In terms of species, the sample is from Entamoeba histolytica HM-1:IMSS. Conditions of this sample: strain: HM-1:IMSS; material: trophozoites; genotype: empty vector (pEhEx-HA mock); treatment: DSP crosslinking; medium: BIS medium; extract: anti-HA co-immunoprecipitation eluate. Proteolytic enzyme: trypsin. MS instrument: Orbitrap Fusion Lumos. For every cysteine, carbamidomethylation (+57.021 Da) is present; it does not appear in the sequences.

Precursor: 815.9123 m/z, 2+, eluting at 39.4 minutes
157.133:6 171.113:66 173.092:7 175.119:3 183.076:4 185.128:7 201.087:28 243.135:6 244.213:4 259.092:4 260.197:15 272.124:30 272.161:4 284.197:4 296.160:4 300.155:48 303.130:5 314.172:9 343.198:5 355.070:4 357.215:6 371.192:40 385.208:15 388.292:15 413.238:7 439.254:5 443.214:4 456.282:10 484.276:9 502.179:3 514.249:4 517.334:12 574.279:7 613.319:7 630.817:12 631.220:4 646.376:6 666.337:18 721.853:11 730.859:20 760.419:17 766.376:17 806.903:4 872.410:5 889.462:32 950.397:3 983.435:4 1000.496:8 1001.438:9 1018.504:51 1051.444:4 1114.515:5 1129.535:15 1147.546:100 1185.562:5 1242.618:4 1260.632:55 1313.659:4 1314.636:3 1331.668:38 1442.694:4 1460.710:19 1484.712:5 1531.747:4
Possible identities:
1. VAEALEEENEEKLK: 99%
Mass error: +0.2 ppm | Bond coverage: 13 of 13 | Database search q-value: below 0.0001 | Protein: Uncharacterized protein (EHI_083620, C4M946) | Location: 955-968 | Observed mass: 1629.810 Da
Fragment assignments: 157.133 int. AL-CO, 171.113 b2, 173.092 int. AE-CO, 183.076 int. AE-H2O, 185.128 int. AL, 201.087 int. AE, 243.135 int. LE, 259.092 int. EE, 260.197 y2, 272.124 int. AEA, 272.161 a3, 296.160 int. EAL-H2O, 300.155 b3, 314.172 int. EAL, 343.198 a4, 371.192 b4, 385.208 int. AEAL, 388.292 y3, 443.214 int. EALE, 456.282 a5, 484.276 b5, 502.179 int. EEEN, 517.334 y4, 574.279 y9(2+), 613.319 b6, 630.817 y10(2+), 646.376 y5, 666.337 y11(2+), 721.853 y12-H2O(2+), 730.859 y12(2+), 760.419 y6, 766.376 y13(2+), 806.903 p-H2O(2+), 889.462 y7, 1000.496 y8-H2O, 1018.504 y8, 1129.535 y9-H2O, 1147.546 y9, 1242.618 y10-H2O, 1260.632 y10, 1313.659 y11-H2O, 1314.636 y11-NH3, 1331.668 y11, 1442.694 y12-H2O, 1460.710 y12, 1484.712 b13, 1531.747 y13